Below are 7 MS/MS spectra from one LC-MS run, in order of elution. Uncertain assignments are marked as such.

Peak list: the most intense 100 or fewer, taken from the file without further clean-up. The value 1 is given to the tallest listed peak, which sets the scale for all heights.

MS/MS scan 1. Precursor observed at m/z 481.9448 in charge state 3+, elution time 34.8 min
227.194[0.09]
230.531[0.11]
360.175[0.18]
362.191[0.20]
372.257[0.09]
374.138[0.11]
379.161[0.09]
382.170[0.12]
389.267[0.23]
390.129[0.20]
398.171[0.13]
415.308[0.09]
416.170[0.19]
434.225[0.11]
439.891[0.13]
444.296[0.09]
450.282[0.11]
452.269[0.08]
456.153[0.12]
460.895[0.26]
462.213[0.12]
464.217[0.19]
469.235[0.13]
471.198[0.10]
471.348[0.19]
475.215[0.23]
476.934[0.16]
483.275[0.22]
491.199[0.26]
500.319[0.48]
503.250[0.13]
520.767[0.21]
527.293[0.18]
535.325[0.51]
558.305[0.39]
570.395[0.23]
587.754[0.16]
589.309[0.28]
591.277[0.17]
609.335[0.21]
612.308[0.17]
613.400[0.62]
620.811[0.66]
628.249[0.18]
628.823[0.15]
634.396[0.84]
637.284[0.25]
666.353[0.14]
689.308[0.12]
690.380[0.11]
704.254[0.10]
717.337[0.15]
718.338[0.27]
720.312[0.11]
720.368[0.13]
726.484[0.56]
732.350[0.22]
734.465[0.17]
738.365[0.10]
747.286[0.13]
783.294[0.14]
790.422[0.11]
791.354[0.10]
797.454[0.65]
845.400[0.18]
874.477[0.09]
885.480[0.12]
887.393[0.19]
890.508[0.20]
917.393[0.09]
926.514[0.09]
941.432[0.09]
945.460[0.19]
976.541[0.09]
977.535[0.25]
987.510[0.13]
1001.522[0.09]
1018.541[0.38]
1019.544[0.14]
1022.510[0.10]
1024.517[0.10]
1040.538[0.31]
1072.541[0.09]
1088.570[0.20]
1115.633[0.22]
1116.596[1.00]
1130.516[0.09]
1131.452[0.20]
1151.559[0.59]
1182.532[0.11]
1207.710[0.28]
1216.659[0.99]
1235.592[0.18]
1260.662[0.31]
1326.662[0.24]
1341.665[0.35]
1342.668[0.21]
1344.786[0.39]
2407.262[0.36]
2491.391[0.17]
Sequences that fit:
- VKTPEM(+31.99)IIQKPK - good
Chemical formula: C64H114N16O19S
Precursor mass error: -2.8 ppm
Precursor neutral mass: 1442.813 Da
Order not fixed by the main ion series: V1-K2, E5-M6, K10-K12
Peak assignments: 372.257 -> y3, 500.319 -> y4, 558.305 -> y9++, 613.400 -> y5, 718.338 -> b6, 726.484 -> y6, 926.514 -> b8-H2O, 1001.522 -> y8-NH3, 1018.541 -> y8, 1019.544 -> y8 iso1, 1115.633 -> y9, 1216.659 -> y10

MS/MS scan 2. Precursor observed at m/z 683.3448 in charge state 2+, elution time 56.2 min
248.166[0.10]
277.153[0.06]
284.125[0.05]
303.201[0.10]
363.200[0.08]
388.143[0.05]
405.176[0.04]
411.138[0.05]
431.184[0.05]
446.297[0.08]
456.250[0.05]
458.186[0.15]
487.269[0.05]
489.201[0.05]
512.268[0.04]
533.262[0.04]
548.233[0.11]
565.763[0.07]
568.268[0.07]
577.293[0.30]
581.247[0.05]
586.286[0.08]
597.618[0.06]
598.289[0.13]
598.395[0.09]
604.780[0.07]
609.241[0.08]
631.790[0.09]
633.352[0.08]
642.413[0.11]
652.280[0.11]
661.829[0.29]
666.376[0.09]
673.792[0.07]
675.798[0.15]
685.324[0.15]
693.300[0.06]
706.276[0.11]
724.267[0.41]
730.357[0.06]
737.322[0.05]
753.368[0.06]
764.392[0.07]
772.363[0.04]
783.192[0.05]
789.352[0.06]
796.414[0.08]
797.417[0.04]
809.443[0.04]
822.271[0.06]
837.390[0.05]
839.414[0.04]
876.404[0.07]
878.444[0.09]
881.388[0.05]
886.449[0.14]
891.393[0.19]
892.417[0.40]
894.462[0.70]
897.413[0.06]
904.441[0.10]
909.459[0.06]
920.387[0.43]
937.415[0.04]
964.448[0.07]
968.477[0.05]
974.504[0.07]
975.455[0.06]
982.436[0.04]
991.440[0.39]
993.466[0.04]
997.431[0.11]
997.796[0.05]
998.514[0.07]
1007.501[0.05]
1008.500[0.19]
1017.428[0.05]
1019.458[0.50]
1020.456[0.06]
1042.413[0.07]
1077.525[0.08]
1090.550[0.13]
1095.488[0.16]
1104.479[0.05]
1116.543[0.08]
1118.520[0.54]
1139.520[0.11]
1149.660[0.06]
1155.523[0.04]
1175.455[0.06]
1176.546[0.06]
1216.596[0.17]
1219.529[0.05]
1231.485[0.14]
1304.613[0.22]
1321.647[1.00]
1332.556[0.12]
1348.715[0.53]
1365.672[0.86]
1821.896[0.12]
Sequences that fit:
- LLNDEDPVVVTK plus an aluminium ion in place of three protons (+23.958 Da), site not determined - good
Precursor neutral mass: 1364.675 Da
Peak assignments: 446.297 -> y4, 581.247 -> a5, 609.241 -> b5, 642.413 -> y6, 724.267 -> b6, 892.417 -> y8-H2O, 920.387 -> b8, 1019.458 -> b9, 1020.456 -> b9 iso1, 1118.520 -> b10, 1139.520 -> y10, 1365.672 -> precursor

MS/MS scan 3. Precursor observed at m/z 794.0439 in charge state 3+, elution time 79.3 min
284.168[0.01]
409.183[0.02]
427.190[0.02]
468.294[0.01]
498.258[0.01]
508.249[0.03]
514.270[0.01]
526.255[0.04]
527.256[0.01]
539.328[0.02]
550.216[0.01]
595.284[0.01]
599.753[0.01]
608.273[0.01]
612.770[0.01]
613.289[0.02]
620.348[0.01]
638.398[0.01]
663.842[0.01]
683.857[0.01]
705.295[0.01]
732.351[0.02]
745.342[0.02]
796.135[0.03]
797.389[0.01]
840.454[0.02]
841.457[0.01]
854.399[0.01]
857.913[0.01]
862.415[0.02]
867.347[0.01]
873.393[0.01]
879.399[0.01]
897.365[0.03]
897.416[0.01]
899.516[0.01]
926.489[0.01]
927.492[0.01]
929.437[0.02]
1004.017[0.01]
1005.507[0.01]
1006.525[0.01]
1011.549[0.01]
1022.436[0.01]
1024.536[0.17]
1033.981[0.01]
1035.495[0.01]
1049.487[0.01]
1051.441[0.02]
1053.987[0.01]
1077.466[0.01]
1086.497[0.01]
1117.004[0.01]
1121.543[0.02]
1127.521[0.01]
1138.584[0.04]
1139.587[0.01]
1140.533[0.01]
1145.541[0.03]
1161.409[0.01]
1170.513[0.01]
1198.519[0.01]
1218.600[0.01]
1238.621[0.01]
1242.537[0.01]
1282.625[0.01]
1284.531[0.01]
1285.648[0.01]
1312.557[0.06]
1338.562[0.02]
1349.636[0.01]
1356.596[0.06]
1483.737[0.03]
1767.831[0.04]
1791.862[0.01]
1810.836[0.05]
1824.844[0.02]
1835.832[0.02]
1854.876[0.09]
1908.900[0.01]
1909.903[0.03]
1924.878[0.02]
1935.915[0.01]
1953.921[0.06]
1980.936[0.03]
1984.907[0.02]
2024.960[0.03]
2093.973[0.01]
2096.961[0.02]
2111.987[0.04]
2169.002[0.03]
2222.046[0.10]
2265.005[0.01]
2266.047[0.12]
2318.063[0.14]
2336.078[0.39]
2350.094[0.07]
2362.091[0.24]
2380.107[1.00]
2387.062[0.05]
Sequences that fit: no reliable match
Precursor neutral mass: 2379.110 Da

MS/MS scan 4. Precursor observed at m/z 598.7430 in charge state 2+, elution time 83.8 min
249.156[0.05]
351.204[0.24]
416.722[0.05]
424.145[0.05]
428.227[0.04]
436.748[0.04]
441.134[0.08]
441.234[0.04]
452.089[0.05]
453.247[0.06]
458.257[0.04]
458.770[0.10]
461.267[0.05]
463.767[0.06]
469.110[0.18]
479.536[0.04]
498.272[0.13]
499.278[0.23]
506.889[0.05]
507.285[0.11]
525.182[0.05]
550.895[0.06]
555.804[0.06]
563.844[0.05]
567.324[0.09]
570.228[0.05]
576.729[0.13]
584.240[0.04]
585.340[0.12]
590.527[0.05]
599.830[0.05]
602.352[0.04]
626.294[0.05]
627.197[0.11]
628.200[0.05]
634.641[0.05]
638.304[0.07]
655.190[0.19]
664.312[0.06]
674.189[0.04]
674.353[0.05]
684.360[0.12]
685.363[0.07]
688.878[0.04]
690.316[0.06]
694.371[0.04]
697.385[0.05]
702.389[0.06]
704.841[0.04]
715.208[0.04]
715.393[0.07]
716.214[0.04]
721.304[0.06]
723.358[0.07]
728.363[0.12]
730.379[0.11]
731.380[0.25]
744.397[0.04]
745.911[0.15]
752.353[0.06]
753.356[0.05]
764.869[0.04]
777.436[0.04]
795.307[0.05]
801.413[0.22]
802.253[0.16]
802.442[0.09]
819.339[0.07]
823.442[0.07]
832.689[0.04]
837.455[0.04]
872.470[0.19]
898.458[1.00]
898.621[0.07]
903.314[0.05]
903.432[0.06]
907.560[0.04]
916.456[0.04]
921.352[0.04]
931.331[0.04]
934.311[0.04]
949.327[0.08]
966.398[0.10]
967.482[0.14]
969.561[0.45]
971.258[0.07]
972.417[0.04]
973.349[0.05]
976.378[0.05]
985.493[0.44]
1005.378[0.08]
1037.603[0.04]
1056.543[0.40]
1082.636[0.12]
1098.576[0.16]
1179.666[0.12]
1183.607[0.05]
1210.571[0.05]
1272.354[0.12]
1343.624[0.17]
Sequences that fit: unidentified
Precursor neutral mass: 1195.471 Da

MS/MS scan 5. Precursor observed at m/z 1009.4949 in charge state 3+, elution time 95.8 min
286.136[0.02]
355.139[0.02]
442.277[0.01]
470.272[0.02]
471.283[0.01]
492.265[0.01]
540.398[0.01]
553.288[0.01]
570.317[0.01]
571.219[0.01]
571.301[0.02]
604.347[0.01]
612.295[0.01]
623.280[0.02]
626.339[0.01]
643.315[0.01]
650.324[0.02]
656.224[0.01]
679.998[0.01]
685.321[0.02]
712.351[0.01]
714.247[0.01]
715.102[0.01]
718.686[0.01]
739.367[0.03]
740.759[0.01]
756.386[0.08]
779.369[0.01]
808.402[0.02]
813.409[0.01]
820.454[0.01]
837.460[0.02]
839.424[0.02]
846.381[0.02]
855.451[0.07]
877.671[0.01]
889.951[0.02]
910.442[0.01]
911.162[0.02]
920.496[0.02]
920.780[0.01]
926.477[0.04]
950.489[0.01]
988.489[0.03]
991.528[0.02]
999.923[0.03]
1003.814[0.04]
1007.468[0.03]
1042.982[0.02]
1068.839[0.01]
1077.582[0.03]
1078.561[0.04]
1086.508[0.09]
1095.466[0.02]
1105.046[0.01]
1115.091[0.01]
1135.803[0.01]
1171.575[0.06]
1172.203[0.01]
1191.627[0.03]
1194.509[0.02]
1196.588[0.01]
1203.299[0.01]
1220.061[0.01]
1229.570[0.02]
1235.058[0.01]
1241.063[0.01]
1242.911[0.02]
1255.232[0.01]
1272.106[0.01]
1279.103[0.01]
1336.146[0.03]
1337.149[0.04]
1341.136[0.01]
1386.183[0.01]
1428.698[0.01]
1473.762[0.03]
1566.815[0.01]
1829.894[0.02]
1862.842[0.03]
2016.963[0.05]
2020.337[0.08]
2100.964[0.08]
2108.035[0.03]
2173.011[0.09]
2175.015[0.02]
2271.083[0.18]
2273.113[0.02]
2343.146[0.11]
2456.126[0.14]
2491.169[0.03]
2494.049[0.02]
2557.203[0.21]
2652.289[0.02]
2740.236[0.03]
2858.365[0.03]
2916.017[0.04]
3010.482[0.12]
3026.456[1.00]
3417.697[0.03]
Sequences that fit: unknown
Precursor neutral mass: 3025.463 Da

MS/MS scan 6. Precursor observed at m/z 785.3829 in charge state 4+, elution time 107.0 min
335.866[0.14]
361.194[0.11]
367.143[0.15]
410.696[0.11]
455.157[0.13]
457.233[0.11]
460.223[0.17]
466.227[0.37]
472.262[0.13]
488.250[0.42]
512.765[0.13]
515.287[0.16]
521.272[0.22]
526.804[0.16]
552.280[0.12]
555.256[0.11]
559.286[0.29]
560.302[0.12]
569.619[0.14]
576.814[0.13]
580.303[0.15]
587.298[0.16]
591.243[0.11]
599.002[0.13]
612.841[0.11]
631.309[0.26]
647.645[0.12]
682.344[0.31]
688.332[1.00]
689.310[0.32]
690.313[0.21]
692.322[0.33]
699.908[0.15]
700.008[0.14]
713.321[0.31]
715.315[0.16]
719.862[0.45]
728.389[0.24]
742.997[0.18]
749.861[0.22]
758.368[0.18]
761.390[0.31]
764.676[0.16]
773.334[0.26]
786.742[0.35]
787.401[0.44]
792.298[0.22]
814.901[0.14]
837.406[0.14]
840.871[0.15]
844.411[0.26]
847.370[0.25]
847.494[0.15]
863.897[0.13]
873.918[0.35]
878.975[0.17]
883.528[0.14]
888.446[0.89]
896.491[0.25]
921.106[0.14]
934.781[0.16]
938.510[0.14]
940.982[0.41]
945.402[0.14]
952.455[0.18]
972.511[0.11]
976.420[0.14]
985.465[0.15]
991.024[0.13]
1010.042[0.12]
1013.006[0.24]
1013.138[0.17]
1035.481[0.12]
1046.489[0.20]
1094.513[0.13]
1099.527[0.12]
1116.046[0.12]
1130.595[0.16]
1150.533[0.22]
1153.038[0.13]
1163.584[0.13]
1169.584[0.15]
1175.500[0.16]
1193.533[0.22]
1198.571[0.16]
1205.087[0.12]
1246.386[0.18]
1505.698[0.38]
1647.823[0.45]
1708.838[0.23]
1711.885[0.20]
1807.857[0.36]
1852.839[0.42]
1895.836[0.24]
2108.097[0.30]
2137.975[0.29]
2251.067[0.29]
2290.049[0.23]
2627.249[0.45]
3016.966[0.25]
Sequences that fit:
- YTLPPGVDPTQVSSSLSPEGTLTVEAPM(+15.99)PK with an aluminium ion in place of three protons (+23.958 Da); the site is not settled - speculative
Precursor neutral mass: 3137.502 Da
Peak assignments: 466.227 -> internal PPGVD, 488.250 -> y4, 559.286 -> y5, 580.303 -> y11++, 688.332 -> y6, 728.389 -> b7, 787.401 -> y7, 888.446 -> y8, 985.465 -> y19++, 1169.584 -> b11, 1852.839 -> y18-H2O, 2137.975 -> b21, 2251.067 -> b22

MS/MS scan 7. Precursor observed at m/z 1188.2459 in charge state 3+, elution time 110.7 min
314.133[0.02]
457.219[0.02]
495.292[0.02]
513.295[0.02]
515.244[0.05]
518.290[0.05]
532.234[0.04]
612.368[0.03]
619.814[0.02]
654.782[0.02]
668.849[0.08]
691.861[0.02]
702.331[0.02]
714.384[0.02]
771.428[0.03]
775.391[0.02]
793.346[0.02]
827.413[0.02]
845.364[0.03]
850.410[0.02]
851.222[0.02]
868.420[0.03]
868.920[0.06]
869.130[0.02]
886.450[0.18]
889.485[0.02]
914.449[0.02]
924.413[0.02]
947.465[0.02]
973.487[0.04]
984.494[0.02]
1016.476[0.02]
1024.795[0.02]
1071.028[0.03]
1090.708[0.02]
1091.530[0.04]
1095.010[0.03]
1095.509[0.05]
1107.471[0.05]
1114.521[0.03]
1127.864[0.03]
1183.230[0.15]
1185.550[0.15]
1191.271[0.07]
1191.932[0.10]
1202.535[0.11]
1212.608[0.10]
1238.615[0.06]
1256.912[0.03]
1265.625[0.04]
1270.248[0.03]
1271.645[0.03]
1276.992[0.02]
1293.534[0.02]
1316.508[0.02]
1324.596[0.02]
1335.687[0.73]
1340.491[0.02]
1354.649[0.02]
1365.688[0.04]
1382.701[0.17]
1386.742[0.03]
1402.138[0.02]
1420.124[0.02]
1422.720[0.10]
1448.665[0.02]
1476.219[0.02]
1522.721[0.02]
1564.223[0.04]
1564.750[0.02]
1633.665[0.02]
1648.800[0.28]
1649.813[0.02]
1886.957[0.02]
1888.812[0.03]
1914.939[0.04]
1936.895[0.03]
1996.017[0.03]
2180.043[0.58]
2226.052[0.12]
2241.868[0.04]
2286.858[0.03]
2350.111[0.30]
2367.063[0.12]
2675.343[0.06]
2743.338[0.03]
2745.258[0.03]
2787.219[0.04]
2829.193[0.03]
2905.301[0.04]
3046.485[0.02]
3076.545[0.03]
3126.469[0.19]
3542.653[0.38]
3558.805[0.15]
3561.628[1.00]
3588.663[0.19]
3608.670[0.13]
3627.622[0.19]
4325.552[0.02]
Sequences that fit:
- QVVSVVQDEEVGLPFEASPESPPPASPDGVTEIR picked at isotope +1 - fair
Precursor neutral mass: 3561.716 Da (M+1 peak)
Peak assignments: 314.133 -> internal SPE, 495.292 -> b5-H2O, 513.295 -> b5, 518.290 -> y4, 532.234 -> internal PFEAS, 612.368 -> b6, 619.814 -> y12++, 868.420 -> y17++, 868.920 -> y17++ iso1, 886.450 -> y8, 973.487 -> y9, 984.494 -> b9, 1095.509 -> b10-H2O, 1212.608 -> b11, 1238.615 -> y12, 1335.687 -> y13, 1365.688 -> b13-NH3, 1382.701 -> b13, 1422.720 -> y14, 1648.800 -> y16, 1649.813 -> y16 iso1, 2180.043 -> y21, 2350.111 -> y23

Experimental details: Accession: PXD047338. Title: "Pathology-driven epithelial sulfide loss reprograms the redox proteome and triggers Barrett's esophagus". The sample was prepared from Homo sapiens. The sample: material: esophageal biopsy. enzyme=trypsin. Tandem mass spectra were obtained on timsTOF Pro 2.